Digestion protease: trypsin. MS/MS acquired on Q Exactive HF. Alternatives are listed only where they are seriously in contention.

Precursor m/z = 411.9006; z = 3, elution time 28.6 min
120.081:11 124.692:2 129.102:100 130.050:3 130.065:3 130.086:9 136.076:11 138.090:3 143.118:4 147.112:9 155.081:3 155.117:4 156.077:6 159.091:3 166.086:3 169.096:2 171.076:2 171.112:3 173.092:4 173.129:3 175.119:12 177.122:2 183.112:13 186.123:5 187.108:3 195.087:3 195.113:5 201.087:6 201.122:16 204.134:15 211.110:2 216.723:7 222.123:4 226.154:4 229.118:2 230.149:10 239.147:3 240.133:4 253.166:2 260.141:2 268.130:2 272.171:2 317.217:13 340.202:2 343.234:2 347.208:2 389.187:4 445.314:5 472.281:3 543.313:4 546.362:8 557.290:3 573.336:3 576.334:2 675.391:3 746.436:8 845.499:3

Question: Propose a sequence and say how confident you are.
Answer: MKEVAETKLGK
Reliability: 0.99

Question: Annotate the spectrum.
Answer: [(147.112, "y1"), (204.134, "y2"), (317.217, "y3"), (445.314, "y4"), (546.362, "y5"), (675.391, "y6"), (746.436, "y7"), (845.499, "y8"), (260.141, "b2"), (389.187, "b3"), (129.102, "y1-H2O"), (130.086, "y1-NH3"), (186.123, "y2-H2O"), (187.108, "y2-NH3"), (543.313, "y10-NH3++"), (343.234, "internal TKL")]

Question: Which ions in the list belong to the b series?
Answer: b2 and b3.